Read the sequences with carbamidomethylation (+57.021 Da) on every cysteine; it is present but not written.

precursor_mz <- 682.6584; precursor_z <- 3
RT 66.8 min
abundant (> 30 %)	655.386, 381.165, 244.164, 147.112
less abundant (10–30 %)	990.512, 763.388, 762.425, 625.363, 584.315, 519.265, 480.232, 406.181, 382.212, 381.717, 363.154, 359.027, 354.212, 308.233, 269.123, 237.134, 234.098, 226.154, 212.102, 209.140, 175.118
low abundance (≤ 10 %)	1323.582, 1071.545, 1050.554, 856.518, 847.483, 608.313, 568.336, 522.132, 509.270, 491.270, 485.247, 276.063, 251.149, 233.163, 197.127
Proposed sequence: GWHVGICDMDIHGPNIPK (very likely, 90%)
Bonds covered: 6 of 17 | Precursor neutral mass: 2044.953 Da
Interpreted peaks: 147.112 (y1); 244.164 (y2); 625.363 (y6); 762.425 (y7); 381.717 (y7^2); 381.165 (b3); 480.232 (b4); 226.154 (y2-H2O); 363.154 (b3-H2O); 209.140 (int(HV-CO)); 212.102 (int(PN)); 237.134 (int(HV)); 251.149 (int(IH)); 269.123 (int(GPN)); 276.063 (int(CD)); 406.181 (int(HGPN)); 522.132 (int(CDMD))

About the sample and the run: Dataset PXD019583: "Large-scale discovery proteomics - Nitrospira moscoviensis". Sample from Nitrospira moscoviensis. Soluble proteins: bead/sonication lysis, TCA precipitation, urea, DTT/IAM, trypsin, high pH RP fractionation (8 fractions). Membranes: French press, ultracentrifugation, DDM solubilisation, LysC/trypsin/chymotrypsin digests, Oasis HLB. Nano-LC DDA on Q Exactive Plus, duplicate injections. Sample conditions: run type: fraction series; strain: M-1; genome: NZ_CP011801.1; material: cells; medium: NOB mineral salts medium with nitrite; setting: membrane bioreactor, steady state; extract: soluble protein fraction, high pH reversed-phase fractionated; fraction: high pH fraction 6. Proteins were cut into peptides with trypsin.